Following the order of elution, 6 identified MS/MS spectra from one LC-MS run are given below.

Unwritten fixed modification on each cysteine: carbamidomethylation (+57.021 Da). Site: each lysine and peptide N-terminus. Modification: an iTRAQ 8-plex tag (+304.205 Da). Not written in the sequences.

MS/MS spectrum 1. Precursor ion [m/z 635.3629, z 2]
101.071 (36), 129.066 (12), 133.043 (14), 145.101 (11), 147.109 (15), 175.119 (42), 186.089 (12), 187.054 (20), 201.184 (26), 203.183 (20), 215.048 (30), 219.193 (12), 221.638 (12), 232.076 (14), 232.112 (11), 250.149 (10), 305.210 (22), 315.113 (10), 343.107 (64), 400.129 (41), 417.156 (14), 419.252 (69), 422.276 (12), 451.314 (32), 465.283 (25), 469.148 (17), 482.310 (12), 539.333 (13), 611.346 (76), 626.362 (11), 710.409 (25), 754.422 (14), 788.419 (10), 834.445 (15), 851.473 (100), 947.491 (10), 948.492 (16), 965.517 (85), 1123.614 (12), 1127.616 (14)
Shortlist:
1. NPGASGPPLR [0.99]
Mods: only the fixed ones | Theoretical neutral mass: 1268.7144 Da | Precursor error: -2.5 ppm | Observed mass: 1268.711 Da
Assigned peaks: 175.12 is y1+; 305.21 is intact tag; 419.25 is b1+; 465.28 is y4-NH3+; 482.31 is y4+; 539.33 is y5+; 626.36 is y6+; 754.42 is y8+; 788.42 is b6+; 834.45 is y9-NH3+; 851.47 is y9+

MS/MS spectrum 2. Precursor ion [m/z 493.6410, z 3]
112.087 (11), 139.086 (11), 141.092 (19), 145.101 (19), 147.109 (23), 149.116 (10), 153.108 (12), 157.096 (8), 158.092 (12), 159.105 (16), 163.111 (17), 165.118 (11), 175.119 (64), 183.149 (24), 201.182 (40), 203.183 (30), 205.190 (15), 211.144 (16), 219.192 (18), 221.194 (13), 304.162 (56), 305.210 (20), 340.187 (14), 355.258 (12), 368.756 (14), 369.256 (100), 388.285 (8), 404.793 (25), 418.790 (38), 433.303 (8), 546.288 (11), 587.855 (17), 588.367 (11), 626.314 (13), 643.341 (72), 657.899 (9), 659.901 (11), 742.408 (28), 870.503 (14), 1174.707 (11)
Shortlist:
1. KVPLEER [0.99]
Mods: only the fixed ones | Theoretical neutral mass: 1477.9078 Da | Precursor error: -4.5 ppm | Observed mass: 1477.901 Da
Assigned peaks: 112.09 is immonium R-NH3; 158.09 is y1-NH3+; 175.12 is y1+; 183.15 is int. PL-CO; 211.14 is int. PL; 304.16 is y2+; 340.19 is int. PLE; 369.26 is b1++; 418.79 is b2++; 546.29 is y4+; 626.31 is y5-NH3+; 643.34 is y5+; 742.41 is y6+

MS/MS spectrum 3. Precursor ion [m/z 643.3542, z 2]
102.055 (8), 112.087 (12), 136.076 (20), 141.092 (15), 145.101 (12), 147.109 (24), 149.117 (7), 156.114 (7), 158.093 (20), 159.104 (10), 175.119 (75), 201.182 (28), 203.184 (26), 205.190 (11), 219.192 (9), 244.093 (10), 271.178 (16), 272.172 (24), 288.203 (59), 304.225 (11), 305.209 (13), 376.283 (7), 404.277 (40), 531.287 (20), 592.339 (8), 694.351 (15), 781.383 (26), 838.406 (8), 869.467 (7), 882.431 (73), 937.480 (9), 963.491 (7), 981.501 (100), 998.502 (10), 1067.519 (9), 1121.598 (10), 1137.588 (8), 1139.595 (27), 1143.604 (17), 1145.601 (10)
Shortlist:
1. VTSYGGELR [0.99]
Mods: only the fixed ones | Theoretical neutral mass: 1284.6981 Da | Precursor error: -3.3 ppm | Observed mass: 1284.694 Da
Assigned peaks: 102.06 is immonium E; 112.09 is immonium R-NH3; 136.08 is immonium Y; 158.09 is y1-NH3+; 175.12 is y1+; 244.09 is int. GGE; 271.18 is y2-NH3+; 288.20 is y2+; 376.28 is a1+; 404.28 is b1+; 531.29 is y5+; 694.35 is y6+; 781.38 is y7+; 869.47 is b6+; 882.43 is y8+; 998.50 is b7+

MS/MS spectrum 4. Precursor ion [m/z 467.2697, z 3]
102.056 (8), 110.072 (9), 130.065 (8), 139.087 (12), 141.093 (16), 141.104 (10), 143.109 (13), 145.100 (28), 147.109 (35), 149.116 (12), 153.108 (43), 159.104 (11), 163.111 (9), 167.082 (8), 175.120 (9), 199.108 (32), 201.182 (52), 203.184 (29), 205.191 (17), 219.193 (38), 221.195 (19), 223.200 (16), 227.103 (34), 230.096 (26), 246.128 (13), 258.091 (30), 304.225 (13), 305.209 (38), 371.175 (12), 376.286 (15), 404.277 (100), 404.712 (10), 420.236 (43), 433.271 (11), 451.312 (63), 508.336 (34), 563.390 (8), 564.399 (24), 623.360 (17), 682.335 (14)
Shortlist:
1. VPEFDGK [0.90]
Mods: only the fixed ones | Theoretical neutral mass: 1398.7968 Da | Precursor error: -6.8 ppm | Observed mass: 1398.787 Da
Assigned peaks: 102.06 is immonium E; 376.29 is a1+; 404.28 is b1+; 451.31 is y1+; 508.34 is y2+; 623.36 is y3+

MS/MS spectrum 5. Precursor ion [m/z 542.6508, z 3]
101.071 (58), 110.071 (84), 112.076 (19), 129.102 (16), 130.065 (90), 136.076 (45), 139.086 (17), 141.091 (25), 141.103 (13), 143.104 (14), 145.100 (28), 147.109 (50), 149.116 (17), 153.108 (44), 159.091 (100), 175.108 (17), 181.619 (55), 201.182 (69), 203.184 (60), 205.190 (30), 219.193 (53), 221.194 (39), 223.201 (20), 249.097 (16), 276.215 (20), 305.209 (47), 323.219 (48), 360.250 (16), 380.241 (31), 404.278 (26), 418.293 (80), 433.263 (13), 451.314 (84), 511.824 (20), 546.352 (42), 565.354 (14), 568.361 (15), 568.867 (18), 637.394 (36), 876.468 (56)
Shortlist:
1. LQQSDIWK [0.99]
Mods: only the fixed ones | Theoretical neutral mass: 1624.9398 Da | Precursor error: -5.7 ppm | Observed mass: 1624.931 Da
Assigned peaks: 101.07 is immonium Q; 159.09 is immonium W; 305.21 is intact tag; 418.29 is b1+; 451.31 is y1+; 546.35 is b2+; 637.39 is y2+; 876.47 is b5+

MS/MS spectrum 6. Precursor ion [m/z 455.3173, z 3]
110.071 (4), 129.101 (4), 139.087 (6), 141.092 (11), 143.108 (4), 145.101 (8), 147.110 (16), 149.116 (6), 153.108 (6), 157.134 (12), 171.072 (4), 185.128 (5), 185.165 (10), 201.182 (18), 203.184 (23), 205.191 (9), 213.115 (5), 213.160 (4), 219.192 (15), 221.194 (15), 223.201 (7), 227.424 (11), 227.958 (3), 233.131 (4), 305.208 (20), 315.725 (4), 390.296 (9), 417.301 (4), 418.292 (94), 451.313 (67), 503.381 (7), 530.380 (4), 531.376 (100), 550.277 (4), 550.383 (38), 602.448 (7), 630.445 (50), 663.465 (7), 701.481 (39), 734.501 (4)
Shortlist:
1. ILVAIVK [0.90]
2. LIVALVK [0.10]
These differ only by I and L, which have the same mass.
Mods: only the fixed ones | Theoretical neutral mass: 1362.9424 Da | Precursor error: -9.0 ppm | Observed mass: 1362.930 Da
Assigned peaks under the best match: 157.13 is int. AI-CO; 185.13 is int. AI; 185.17 is int. LV-CO; 213.16 is int. LV; 305.21 is intact tag; 390.30 is a1+; 418.29 is b1+; 451.31 is y1+; 503.38 is a2+; 531.38 is b2+; 550.38 is y2+; 602.45 is a3+; 630.45 is b3+; 663.47 is y3+; 701.48 is b4+; 734.50 is y4+

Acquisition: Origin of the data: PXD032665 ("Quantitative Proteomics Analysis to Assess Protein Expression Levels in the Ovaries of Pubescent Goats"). Sample from Capra hircus. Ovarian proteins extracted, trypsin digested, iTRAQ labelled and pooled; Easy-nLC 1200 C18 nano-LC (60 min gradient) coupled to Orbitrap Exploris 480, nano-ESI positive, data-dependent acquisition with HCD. The sample: strain: Anhui white goat; material: ovary; itraq mix: prepubertal and pubertal ovaries. Digestion was done with trypsin.